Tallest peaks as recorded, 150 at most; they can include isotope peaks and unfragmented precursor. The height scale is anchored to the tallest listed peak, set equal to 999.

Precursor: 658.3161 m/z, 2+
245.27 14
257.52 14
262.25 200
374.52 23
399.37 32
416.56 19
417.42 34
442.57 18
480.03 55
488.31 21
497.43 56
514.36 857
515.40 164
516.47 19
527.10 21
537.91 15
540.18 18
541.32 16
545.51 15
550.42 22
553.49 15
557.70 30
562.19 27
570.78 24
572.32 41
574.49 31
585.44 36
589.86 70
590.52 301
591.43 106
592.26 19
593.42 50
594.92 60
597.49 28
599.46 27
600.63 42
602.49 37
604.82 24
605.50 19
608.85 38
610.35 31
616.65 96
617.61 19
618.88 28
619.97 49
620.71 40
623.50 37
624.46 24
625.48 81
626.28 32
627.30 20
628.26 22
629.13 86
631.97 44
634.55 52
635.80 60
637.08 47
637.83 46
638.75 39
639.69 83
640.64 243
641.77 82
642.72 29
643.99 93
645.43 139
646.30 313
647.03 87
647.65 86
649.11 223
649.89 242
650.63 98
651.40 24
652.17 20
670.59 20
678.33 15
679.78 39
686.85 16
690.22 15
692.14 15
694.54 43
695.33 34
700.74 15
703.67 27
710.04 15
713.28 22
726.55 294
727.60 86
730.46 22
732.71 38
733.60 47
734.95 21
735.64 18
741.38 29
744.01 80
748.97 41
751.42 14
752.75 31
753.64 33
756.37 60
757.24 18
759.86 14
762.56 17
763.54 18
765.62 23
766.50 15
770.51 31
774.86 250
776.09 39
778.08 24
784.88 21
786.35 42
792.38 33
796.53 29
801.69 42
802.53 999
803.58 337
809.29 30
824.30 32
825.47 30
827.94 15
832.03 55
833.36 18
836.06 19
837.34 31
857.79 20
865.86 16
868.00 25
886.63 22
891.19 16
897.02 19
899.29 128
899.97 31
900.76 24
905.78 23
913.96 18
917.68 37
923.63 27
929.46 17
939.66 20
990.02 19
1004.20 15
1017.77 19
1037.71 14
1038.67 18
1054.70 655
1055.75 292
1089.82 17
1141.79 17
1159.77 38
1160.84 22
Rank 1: RIEDPDVNDSR
Confidence: firm, 98%
Modifications: none
Elemental formula: C52H86N18O22
Monoisotopic mass: 1314.6164 Da
Backbone bonds with an ion: 5 of 10
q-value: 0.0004
Observed mass: 1314.618 Da
Order taken from the database: I2-E3, P5-D6, V7-D9, S10-R11
Fragment assignments: 262.25 [y2], 590.52 [y5], 802.53 [y7], 917.68 [y8], 1159.77 [y10], 399.37 [b3], 514.36 [b4], 726.55 [b6], 1054.70 [b9], 497.43 [b4-NH3], 593.42 [b5-H2O], 515.40 [b4 13C], 591.43 [y5 13C], 727.60 [b6 13C], 803.58 [y7 13C], 1055.75 [b9 13C], 1160.84 [y10 13C]

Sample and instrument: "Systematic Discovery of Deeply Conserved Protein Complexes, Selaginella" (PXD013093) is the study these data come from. This one is from Selaginella moellendorffii. The protein sample was treated with trypsin for digestion. Instrument used: Orbitrap Fusion Lumos. MS2 resolution: low (0.5 m/z tolerance).